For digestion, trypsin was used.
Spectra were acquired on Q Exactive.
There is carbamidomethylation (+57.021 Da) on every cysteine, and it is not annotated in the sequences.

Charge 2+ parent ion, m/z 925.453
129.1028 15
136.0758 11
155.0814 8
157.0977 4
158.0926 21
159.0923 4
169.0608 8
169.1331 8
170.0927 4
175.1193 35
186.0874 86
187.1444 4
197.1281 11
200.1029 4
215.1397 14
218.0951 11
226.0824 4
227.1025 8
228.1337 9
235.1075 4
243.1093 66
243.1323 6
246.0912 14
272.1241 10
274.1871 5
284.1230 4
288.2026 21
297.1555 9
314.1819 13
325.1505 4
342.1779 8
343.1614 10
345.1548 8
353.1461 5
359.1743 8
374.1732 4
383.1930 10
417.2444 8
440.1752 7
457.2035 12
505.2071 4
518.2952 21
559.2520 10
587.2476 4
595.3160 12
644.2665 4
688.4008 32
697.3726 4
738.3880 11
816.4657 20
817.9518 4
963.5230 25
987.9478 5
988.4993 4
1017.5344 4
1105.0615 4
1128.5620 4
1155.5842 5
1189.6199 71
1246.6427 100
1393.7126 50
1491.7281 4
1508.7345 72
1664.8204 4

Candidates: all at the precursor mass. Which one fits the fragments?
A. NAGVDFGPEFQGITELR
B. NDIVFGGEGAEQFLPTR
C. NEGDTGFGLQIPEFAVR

The answer is A. Matched fragment ions of the b and y series: 17 for A, 2 for B and 2 for C.

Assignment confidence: 0.90
Explained peaks: 175.12 [y1] | 288.20 [y2] | 417.24 [y3] | 518.30 [y4] | 688.40 [y6] | 816.47 [y7] | 963.52 [y8] | 1189.62 [y10] | 595.32 [y10(2+)] | 1246.64 [y11] | 1393.71 [y12] | 1508.73 [y13] | 1664.82 [y15] | 186.09 [b2] | 243.11 [b3] | 342.18 [b4] | 457.20 [b5] | 1491.73 [y13-NH3] | 169.06 [b2-NH3] | 226.08 [b3-NH3] | 325.15 [b4-NH3] | 440.18 [b5-NH3] | 587.25 [b6-NH3] | 644.27 [b7-NH3] | 158.09 [a2] | 314.18 [a4] | 129.10 [GV-CO internal] | 155.08 [GP internal] | 157.10 [GV internal] | 187.14 [IT-CO internal] | 197.13 [IT-H2O internal] | 215.14 [IT internal] | 227.10 [PE internal] | 228.13 [AGV internal] | 243.13 [EL internal] | 272.12 [GVD internal] | 284.12 [GPE internal] | 343.16 [AGVD internal] | 374.17 [PEF internal] | 559.25 [PEFQG internal]